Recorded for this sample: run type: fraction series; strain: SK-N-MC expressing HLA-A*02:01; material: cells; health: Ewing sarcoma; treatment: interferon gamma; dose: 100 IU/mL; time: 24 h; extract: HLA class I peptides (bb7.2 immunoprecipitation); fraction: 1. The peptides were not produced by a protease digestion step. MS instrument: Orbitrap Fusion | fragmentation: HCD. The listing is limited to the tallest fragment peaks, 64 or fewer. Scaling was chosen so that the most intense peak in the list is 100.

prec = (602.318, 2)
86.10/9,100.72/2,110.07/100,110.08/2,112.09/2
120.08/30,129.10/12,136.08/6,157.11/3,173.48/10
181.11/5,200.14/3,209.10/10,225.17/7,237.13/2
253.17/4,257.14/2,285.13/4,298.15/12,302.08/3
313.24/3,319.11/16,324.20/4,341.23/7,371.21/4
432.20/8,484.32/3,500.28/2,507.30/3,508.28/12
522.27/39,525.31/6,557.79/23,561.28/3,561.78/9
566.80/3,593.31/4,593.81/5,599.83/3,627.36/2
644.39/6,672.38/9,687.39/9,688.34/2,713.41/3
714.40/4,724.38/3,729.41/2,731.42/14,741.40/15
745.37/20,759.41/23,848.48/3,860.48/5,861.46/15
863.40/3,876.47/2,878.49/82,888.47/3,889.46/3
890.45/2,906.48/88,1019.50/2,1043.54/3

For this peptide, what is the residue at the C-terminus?
Alanine [A].

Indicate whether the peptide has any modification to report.
No, nothing to report.

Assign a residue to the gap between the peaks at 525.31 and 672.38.
The step is 147.07; phenylalanine (F) has residue mass 147.07 and matches it.

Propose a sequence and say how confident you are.
RLAPSFSFHAA
Confidence: 99%

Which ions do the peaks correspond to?
mz,ion
110.07,H immonium
906.48,b8
878.49,a8
522.27,b9++
120.08,F immonium
557.79,b10++
759.41,b7
741.40,b7-H2O
731.42,a7
298.15,y3
209.10,internal-HA
672.38,b6
86.10,L/I immonium
341.23,b3
525.31,b5
644.39,a6
181.11,internal-HA-CO
593.81,prec-NH3++
593.31,prec-H2O++
371.21,b7-H2O++
253.17,b2-NH3
285.13,internal-FH
324.20,b3-NH3
889.46,b8-NH3
507.30,b5-H2O
1043.54,b9
863.40,y8
313.24,a3
888.47,b8-H2O
257.14,internal-FH-CO
112.09,R-NH3 immonium

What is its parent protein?
Dual specificity tyrosine-phosphorylation-regulated kinase 1A (DYRK1A, Q13627), residues 16 to 26.

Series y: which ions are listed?
y3 and y8.

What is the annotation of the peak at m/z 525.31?
You are looking at b5 at m/z 525.31, which corresponds to the first 5 residues (RLAPS), charge 1+.

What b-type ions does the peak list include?
b3, b5, b6, b7, b8, b9 and b10.